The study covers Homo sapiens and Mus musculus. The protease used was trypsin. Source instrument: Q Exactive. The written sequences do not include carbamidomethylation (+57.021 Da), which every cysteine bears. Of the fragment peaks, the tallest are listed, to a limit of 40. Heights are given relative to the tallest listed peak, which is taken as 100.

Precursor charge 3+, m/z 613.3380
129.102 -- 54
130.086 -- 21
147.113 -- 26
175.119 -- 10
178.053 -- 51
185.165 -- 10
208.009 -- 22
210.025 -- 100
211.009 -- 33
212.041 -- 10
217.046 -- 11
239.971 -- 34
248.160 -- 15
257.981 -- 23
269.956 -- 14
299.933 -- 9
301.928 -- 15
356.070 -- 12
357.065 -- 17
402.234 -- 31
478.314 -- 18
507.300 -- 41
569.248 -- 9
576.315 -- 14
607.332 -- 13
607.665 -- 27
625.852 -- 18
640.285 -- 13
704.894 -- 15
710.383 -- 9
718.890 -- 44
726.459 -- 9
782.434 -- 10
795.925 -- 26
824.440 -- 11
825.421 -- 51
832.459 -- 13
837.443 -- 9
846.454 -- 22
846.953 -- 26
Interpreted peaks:
mz,ion
147.113,y1
248.160,y2
402.234,y4
507.300,y9(2+)
710.383,b8
825.421,b9
576.315,b12(2+)
625.852,b13(2+)
718.890,b14(2+)
795.925,b16(2+)
846.454,b17(2+)
129.102,y1-H2O
130.086,y1-NH3
832.459,y17-H2O(2+)
837.443,b17-H2O(2+)
607.332,p-H2O(3+)
607.665,p-NH3(3+)
846.953,b17(2+) 13C
Putative IDs:
1) RPGAVATGDIGRVWPGTK [90%]
Mods: none | Calculated monoisotopic mass: 1836.9959 Da | Intensity explained: 50% | Backbone bonds with an ion: 7 of 17 | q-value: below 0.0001 | Protein's organism: Homo sapiens | Measured neutral mass: 1836.992 Da | Order not shown by the fragments: R1-G8, I10-R12, P15-G16